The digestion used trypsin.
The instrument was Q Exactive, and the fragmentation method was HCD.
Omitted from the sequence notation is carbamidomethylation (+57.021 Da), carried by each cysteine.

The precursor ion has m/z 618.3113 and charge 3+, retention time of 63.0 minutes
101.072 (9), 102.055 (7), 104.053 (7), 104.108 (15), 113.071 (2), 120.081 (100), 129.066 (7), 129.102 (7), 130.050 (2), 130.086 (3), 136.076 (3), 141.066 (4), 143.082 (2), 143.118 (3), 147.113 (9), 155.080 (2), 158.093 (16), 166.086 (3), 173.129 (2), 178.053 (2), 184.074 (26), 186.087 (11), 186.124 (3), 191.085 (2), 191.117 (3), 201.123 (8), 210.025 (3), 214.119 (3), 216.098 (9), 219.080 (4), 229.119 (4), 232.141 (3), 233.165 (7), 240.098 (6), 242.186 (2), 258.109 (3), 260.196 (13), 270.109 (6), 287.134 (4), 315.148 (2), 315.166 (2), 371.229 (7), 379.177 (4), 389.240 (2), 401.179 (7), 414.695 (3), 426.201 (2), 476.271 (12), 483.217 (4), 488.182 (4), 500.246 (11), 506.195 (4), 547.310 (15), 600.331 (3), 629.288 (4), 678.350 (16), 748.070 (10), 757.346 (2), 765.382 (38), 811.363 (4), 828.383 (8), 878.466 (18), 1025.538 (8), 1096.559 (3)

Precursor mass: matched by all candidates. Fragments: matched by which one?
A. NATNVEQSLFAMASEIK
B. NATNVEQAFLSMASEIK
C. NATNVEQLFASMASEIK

Answer B: NATNVEQAFLSMASEIK. Count of matched b and y ions: 13 for A, 17 for B and 14 for C.

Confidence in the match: very high, 99%
Peak labels: 101.072 is immonium Q | 102.055 is immonium E | 104.053 is immonium M | 120.081 is immonium F | 129.102 is y1-H2O | 130.086 is y1-NH3 | 147.113 is y1 | 158.093 is a2 | 173.129 is internal LS-CO | 186.087 is b2 | 186.124 is internal NV-CO | 191.085 is internal SM-CO | 201.123 is internal LS | 214.119 is internal NV | 216.098 is internal TN | 219.080 is internal SM | 229.119 is internal VE | 240.098 is internal EQ-H2O | 242.186 is y2-H2O | 258.109 is internal EQ | 260.196 is y2 | 270.109 is b3-NH3 | 287.134 is b3 | 315.166 is internal TNV | 371.229 is y3-H2O | 389.240 is y3 | 401.179 is b4 | 476.271 is y4 | 483.217 is b5-NH3 | 500.246 is b5 | 547.310 is y5 | 629.288 is b6 | 678.350 is y6 | 757.346 is b7 | 765.382 is y7 | 811.363 is b8-NH3 | 828.383 is b8 | 878.466 is y8 | 1025.538 is y9 | 1096.559 is y10